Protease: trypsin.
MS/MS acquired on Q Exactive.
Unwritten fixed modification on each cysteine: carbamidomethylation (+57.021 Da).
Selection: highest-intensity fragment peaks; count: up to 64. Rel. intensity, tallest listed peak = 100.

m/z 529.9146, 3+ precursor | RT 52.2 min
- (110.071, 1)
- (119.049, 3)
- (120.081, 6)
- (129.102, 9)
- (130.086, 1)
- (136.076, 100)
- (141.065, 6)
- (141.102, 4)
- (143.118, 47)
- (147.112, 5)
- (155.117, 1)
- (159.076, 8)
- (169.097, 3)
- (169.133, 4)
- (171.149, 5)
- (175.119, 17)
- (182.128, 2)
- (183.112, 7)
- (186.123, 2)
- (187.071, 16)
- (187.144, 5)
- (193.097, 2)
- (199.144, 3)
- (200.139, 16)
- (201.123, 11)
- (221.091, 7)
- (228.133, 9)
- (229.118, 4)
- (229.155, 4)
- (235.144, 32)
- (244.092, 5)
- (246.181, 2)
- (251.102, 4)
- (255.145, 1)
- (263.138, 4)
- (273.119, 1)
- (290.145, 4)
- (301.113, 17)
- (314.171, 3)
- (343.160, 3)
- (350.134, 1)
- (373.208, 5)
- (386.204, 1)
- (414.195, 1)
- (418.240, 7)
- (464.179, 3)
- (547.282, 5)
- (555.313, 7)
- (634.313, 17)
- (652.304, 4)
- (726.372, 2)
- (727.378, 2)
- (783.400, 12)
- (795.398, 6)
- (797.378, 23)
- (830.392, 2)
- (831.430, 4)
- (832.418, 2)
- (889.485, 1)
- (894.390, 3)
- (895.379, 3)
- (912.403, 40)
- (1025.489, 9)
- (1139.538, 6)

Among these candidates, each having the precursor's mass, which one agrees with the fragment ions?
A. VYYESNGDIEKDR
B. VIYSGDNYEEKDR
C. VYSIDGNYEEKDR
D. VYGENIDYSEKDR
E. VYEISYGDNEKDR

Answer: D
Compare the matched b and y ions: 6 for A, 5 for B, 6 for C, 10 for D and 5 for E.

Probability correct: 0.99
Ion assignments: 136.076 is Imm-Y | 159.076 is GE-CO internal | 175.119 is y1 | 187.071 is GE internal | 193.097 is YG-CO internal | 200.139 is NI-CO internal | 201.123 is ID-CO internal | 221.091 is YG internal | 228.133 is NI internal | 229.118 is ID internal | 235.144 is a2 | 244.092 is EN internal | 251.102 is YS internal | 263.138 is b2 | 273.119 is y2-NH3 | 290.145 is y2 | 301.113 is GEN internal | 343.160 is NID internal | 350.134 is YGE internal | 414.195 is GENI internal | 418.240 is y3 | 464.179 is YGEN internal | 547.282 is y4 | 634.313 is y5 | 797.378 is y6 | 894.390 is y7-H2O | 895.379 is y7-NH3 | 912.403 is y7 | 1025.489 is y8 | 1139.538 is y9